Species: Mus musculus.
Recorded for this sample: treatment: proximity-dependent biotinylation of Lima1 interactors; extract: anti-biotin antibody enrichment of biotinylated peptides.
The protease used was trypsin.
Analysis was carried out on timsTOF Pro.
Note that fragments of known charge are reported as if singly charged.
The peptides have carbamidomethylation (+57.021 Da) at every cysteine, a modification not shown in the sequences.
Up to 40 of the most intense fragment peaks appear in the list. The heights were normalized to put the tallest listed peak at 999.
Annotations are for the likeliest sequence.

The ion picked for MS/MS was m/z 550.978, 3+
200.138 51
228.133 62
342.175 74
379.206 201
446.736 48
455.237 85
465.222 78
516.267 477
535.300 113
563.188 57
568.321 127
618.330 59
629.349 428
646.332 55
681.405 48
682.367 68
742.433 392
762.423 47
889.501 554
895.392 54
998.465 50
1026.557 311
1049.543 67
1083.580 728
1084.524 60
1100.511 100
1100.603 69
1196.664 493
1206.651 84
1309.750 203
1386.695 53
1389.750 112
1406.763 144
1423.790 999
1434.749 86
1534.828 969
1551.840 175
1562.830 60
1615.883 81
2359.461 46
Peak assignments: y12 1423.79 | y13-17 1534.83 | y9 1083.58 | y7 889.50 | y10 1196.66 | y4 516.27 | y5 629.35 | y6 742.43 | y8 1026.56 | y11 1309.75 | y3 379.21 | y13 1551.84 | y12-17 1406.76 | int. LGHF 455.24 | b3 342.18 | b2 228.13 | a2 200.14 | b8-17(2+) 446.74 | b7 762.42
ID: VQNLLGHFLIHGFR
ID confidence: 0.99
Alternative assignments: none in contention
Chemical formula: C78H119N23O17
Monoisotopic mass: 1649.9154 Da
Explained intensity: 81%
Bond coverage: 11 of 13
From protein: tRNA (34-2'-O)-methyltransferase regulator WDR6 (Wdr6, Q99ME2)
Protein positions: 56-69
Taxon: Mus musculus
Residues the ladder does not order: G12-R14